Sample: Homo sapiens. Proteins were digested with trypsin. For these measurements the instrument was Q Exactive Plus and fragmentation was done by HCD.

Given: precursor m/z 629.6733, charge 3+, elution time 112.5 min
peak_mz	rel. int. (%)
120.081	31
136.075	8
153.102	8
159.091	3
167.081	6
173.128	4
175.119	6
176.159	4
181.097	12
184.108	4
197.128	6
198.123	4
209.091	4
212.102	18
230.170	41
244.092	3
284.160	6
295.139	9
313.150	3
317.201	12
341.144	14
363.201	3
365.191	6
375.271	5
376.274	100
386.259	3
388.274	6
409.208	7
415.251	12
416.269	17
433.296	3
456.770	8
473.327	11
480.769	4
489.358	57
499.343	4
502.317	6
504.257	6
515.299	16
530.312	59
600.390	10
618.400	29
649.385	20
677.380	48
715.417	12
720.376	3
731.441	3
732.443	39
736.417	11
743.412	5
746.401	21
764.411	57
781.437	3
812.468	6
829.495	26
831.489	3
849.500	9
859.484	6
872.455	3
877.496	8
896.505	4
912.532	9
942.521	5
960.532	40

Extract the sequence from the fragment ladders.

The precursor ion at m/z 629.6733 carries charge 3+, so its neutral mass is 1885.998 Da.

In the y series, reading runs from the C-terminus and begins at water plus a proton (19.018):
y1 376.274: +357.256 = K(+229.16)
y2 489.358: +113.084 = L/I
y3 618.400: +129.042 = E
y4 732.443: +114.043 = N
y5 829.495: +97.052 = P
MH+ - last y ion: 1057.51 = a gap (residues unknown)

b series (read from the N-terminus; start 1.007, a proton):
b1 317.201: +316.194 = S with the terminal +229.16
b2 416.269: +99.068 = V
b3 530.312: +114.043 = N
b4 677.380: +147.068 = F
b5 764.411: +87.031 = S
b6 877.496: +113.085 = L/I

Joining the ladders at b 877.496 and y 829.495: 181.02 = T(+79.97)

Sequence matched: (tmt)-SVNFSLT(ph)PNEIK(tmt) (theoretical mass 1885.996 Da). Telling L from I takes more than these masses.

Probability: 99%
Identified fragments:
376.274 y1+
489.358 y2+
618.400 y3+
732.443 y4+
829.495 y5+
415.251 y5++
317.201 b1+
416.269 b2+
530.312 b3+
677.380 b4+
764.411 b5+
877.496 b6+
600.390 y3-H2O+
715.417 y4-NH3+
812.468 y5-NH3+
912.532 y6-H3PO4+
456.770 y6-H3PO4++
746.401 b5-H2O+
859.484 b6-H2O+
960.532 b7-H3PO4+
388.274 a2+
502.317 a3+
649.385 a4+
736.417 a5+
849.500 a6+
184.108 PN-CO internal
212.102 PN internal
244.092 NE internal
341.144 PNE internal
120.081 imm. F
230.170 tag ion